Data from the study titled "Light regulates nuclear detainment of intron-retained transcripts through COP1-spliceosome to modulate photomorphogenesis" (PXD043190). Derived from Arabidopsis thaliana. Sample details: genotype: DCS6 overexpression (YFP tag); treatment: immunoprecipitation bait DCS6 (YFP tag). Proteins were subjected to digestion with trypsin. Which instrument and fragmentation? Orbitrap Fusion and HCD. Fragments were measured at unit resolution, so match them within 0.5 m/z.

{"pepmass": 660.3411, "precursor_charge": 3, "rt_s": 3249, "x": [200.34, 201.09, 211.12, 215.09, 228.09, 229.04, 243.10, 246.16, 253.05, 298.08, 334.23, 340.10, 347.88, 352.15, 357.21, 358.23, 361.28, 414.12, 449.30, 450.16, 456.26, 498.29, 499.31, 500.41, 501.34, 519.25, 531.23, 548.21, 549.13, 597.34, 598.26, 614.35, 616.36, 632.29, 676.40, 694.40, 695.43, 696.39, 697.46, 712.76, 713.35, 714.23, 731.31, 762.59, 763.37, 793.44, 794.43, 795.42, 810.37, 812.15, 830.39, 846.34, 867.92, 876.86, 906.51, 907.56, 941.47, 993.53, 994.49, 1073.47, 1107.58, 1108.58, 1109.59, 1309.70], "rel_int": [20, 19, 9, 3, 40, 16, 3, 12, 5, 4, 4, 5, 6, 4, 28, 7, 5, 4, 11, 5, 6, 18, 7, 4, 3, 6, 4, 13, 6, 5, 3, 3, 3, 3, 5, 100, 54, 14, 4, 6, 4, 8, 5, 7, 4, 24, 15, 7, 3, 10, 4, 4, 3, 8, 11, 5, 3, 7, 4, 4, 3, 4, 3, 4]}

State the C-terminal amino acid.
Lysine (K).

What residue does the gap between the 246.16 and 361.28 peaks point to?
Difference 115.12, in line with aspartate (D) (residue mass 115.03).

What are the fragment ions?
- y2 +VK, 246.16
- y3 +D, 361.28
- y4 +H, 498.29
- y5 +V, 597.34
- y6 +P, 694.40
- y7 +V, 793.44
- y8 +L, 906.51
- y9 +S, 993.53
- y10 +N, 1107.58
- y12 +SD, 1309.70
- y13++ +D, 712.76
- y14++ +V, 762.59
- y15++ +V, 812.15
- b2 +NL, 228.09
- b3 +E, 357.21
- b4 +V, 456.26
- b10, 1073.47
- y6-H2O, 676.40
- b2-NH3, 211.12
- b3-NH3, 340.10
- b3 13C, 358.23
- y4 13C, 499.31
- y6 13C, 695.43
- y7 13C, 794.43
- y8 13C, 907.56
- y9 13C, 994.49

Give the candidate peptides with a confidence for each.
NLEVVDSDNSLVPVHDVK - 99%